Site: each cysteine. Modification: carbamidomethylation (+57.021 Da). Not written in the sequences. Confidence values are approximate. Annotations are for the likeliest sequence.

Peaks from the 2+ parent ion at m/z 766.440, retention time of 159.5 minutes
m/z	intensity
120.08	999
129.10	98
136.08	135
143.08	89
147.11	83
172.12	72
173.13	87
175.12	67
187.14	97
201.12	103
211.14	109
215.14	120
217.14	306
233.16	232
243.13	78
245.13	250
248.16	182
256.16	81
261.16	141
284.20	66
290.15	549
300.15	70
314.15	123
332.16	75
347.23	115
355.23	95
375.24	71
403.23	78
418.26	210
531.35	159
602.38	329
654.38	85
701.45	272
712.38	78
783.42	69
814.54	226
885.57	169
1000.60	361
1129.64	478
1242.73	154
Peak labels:
| m/z | ion |
|---|---|
| 147.11 | y1+ +K |
| 248.16 | y2+ +T |
| 347.23 | y3+ +V |
| 418.26 | y4+ +A |
| 531.35 | y5+ +L |
| 602.38 | y6+ +A |
| 701.45 | y7+ +V |
| 814.54 | y8+ +L |
| 885.57 | y9+ +A |
| 1000.60 | y10+ +D |
| 1129.64 | y11+ +E |
| 1242.73 | y12+ +L |
| 143.08 | b2+ +AA |
| 290.15 | b3+ +F |
| 403.23 | b4+ +L |
| 129.10 | y1-H2O+ |
| 375.24 | a4+ |
| 173.13 | internal-VT-CO |
| 201.12 | internal-VT |
| 215.14 | internal-LE-CO |
| 233.16 | internal-FL-CO |
| 243.13 | internal-LE |
| 256.16 | internal-ALA |
| 261.16 | internal-FL |
| 284.20 | internal-ALV |
| 300.15 | internal-DAL |
| 355.23 | internal-ALVA |
| 120.08 | imm F |
Possible sequences: {"AAFLEDALVALAVTK": "99%"}
Modifications: none | Molecular formula: C71H118N16O21 | Theoretical neutral mass: 1530.8657 Da | Backbone bonds with an ion: 13 of 14 | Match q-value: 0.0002 | Precursor neutral mass: 1530.865 Da | Residues whose order the peaks leave open: none

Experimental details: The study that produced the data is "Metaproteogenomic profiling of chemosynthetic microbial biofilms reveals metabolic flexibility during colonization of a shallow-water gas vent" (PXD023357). Recorded for this sample: organism: microbial mat metagenome (Epsilon- and Gammaproteobacteria); material: filamentous microbial biofilm; setting: shallow-water marine gas vent, about 3 m depth; extract: total protein, Laemmli buffer and urea, in-gel trypsin digest; method: label-free nanoLC-MS/MS, C18, Q Exactive HF, data-dependent acquisition. Digestion was done with trypsin.